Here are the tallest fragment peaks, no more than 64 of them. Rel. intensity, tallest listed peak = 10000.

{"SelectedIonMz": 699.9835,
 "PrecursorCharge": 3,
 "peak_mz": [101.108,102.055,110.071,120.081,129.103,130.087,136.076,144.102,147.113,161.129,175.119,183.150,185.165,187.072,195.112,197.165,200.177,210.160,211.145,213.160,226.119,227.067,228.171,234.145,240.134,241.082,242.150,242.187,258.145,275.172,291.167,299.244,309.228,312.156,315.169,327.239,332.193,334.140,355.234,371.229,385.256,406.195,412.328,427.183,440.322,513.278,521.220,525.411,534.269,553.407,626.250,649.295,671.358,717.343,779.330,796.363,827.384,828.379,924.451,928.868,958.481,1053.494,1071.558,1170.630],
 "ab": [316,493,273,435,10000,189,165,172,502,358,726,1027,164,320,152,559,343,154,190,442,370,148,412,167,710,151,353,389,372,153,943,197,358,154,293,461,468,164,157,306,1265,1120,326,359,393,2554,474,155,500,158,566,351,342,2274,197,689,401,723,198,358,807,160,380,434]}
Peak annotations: none
Leading candidate: no confident match

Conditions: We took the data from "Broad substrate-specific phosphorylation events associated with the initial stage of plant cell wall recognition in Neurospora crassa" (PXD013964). This one is from Neurospora crassa. Recorded for this sample: strain: FGSC 2489; genotype: wild type; medium: Vogel's salts, pre-grown on 2% sucrose; treatment: D-galacturonic acid + L-rhamnose; dose: 1 mM each; time: 2 minute. Proteins were proteolysed with trypsin. Instrument of acquisition: Q Exactive.